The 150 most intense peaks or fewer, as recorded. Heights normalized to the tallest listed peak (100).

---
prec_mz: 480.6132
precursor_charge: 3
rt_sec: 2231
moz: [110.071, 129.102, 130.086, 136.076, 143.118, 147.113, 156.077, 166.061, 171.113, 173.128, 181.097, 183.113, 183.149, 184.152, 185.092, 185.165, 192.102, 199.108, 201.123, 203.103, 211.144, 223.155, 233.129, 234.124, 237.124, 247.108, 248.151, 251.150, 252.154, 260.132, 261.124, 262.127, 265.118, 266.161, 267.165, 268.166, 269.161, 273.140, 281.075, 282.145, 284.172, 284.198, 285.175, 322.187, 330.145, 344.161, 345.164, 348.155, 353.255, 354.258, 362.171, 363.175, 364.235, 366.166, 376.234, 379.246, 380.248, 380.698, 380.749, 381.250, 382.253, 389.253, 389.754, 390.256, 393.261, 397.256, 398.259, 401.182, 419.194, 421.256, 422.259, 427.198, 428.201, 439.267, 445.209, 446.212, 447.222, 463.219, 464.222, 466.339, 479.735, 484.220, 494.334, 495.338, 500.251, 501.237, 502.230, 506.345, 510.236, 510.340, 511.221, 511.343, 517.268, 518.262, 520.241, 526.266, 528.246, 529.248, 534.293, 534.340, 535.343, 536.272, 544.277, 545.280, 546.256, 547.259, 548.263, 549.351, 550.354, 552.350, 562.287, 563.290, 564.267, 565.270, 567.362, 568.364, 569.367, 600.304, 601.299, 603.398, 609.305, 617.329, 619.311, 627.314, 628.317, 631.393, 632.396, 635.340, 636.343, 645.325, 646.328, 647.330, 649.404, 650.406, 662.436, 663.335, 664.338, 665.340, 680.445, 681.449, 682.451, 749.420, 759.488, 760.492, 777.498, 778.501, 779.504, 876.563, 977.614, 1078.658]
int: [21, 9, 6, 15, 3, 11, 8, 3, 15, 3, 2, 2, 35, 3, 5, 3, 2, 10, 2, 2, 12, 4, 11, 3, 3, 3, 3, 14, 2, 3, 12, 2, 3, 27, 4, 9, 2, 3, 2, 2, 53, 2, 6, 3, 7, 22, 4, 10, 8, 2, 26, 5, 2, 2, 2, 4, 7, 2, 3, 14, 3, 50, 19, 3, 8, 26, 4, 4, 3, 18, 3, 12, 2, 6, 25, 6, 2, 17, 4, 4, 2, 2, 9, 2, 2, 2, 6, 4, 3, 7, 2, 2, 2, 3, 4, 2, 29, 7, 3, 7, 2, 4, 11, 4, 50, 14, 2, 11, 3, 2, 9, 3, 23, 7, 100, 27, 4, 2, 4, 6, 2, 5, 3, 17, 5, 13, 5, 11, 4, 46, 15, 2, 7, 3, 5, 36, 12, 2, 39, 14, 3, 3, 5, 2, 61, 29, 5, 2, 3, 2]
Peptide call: TPYTTVPLGIIHK [probable, 85%]; PTYTTVPLGIIHK [outside chance, 10%]
The order of two neighbouring residues is in doubt.
Modifications: none
Formula: C68H110N16O18
Calculated mass: 1438.8184 Da
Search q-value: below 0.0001
Observed mass: 1438.818 Da
Residues the ladder does not order: T1-P2
Marked peaks (top candidate): y1 +K (147.113); y2 +H (284.172); y3 +I (397.256); y4 +I (510.340); y5 +G (567.362); y6 +L (680.445); y7 +P (777.498); y7(2+) (389.253); y8 +V (876.563); y9 +T (977.614); y10 +T (1078.658); b2 +TP (199.108); b3 +Y (362.171); b4 +T (463.219); b5 +T (564.267); b6 +V (663.335); y1-H2O (129.102); y1-NH3 (130.086); y2-H2O (266.161); y3-H2O (379.246); b2-H2O (181.097); b3-H2O (344.161); b4-H2O (445.209); b5-H2O (546.256); b6-H2O (645.325); a2 (171.113); a5 (536.272); a6 (635.340); internal TV-CO (173.128); internal TV-H2O (183.113); internal PL-CO (183.149); internal TT-H2O (185.092); internal TV (201.123); internal TT (203.103); internal PL (211.144); internal IH-CO (223.155); internal PY-CO (233.129); internal YT-CO (237.124); internal YT-H2O (247.108); internal IH (251.150); internal PY (261.124); internal YT (265.118); internal PLG (268.166); internal LGI (284.198); internal YTT-H2O (348.155); internal IIH (364.235); internal YTT (366.166); internal PLGI (381.250); internal GIIH (421.256); internal PLGII (494.334); internal PYTTV (562.287); internal PLGIIH (631.393); immonium H (110.071); immonium Y (136.076); internal PL-CO isotope (184.152); internal IH isotope (252.154); internal PY isotope (262.127); y2-H2O isotope (267.165); y2 isotope (285.175); b3-H2O isotope (345.164); b3 isotope (363.175); internal PLGI isotope (382.253); y7(2+) isotope (389.754); y7(2+) 2nd isotope (390.256); y3 isotope (398.259); internal GIIH isotope (422.259); b4-H2O isotope (446.212); b4 isotope (464.222); internal PLGII isotope (495.338); y4 isotope (511.343); b5-H2O isotope (547.259); b5-H2O 2nd isotope (548.263); internal PYTTV isotope (563.290); b5 isotope (565.270); y5 isotope (568.364); y5 2nd isotope (569.367); internal PLGIIH isotope (632.396); a6 isotope (636.343); b6-H2O isotope (646.328); b6-H2O 2nd isotope (647.330); b6 isotope (664.338); b6 2nd isotope (665.340); y6 isotope (681.449); y6 2nd isotope (682.451); y7 isotope (778.501); y7 2nd isotope (779.504)

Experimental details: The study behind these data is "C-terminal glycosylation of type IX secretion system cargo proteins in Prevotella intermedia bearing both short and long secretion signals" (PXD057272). Sample: Prevotella intermedia ATCC 25611 = DSM 20706. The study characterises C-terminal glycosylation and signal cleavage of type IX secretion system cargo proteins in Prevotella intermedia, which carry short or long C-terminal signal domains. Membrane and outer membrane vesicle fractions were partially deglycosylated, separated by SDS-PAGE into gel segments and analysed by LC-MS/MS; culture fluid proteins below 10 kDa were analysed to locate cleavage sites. Sample details: strain: ATCC 25611; medium: brain-heart infusion and tryptic soy broth with hemin, vitamin K and cysteine; time: 24 h growth. The peptides result from digestion with trypsin. Instrument used: Orbitrap Fusion Lumos.